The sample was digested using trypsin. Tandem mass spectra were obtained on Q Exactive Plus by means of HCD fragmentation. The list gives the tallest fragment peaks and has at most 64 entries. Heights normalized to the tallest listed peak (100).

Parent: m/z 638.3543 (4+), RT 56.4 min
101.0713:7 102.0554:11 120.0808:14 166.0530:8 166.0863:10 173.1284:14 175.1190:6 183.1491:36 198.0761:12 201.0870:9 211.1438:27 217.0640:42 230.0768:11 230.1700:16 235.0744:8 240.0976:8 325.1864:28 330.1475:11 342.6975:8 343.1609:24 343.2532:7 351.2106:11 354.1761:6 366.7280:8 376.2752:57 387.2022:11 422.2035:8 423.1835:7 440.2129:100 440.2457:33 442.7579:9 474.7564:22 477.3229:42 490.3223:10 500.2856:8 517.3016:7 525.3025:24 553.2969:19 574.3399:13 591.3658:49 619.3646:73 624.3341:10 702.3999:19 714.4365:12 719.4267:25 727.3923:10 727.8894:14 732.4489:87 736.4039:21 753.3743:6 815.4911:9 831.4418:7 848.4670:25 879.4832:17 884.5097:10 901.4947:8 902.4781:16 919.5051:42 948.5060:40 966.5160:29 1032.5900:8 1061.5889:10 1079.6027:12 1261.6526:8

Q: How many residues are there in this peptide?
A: Its length is 18 residues.

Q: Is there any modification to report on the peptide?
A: Yes, it is modified: a TMT 6/10/11-plex tag on the N-terminus, oxidation on M5 and a TMT 6/10/11-plex tag on K18.

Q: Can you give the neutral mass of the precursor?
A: The expression (m/z − 1.00728) × 4 evaluates to 2549.388 Da.

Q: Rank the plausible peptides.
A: [TMT6plex]-LFEIM[Oxidation]SIPLNDIAEQNTK[TMT6plex] (99%)

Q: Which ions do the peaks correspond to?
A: internal PLND (440.21) | b4 (732.45) | b3 (619.36) | y1 (376.28) | y3 (591.37) | y2 (477.32) | internal M[Oxidation]S-H2O (217.06) | y6 (919.51) | b6-H2O (948.51) | internal IP-CO (183.15) | b6 (966.52) | internal PLN (325.19) | internal IP (211.14) | y5 (848.47) | y4 (719.43) | internal LND (343.16) | y11(2+) (736.40) | internal PLNDI (553.30) | y4-NH3 (702.40) | b5 (879.48) | whole tag (230.17) | y6-NH3 (902.48) | y11-NH3(2+) (727.89) | F immonium (120.08) | y3-NH3 (574.34) | b4-H2O (714.44) | b7 (1079.60) | y4-H2O(2+) (351.21) | internal ND (230.08) | E immonium (102.06) | b7-H2O (1061.59) | y11-H2O(2+) (727.39) | b2 (490.32) | internal PLNDIA (624.33) | internal AE (201.09) | b5-CH4SO (815.49) | y6-H2O (901.49) | y7 (1032.59) | internal M[Oxidation]S (235.07) | y9 (1261.65) | b1 (343.25) | y5-NH3 (831.44) | Q immonium (101.07)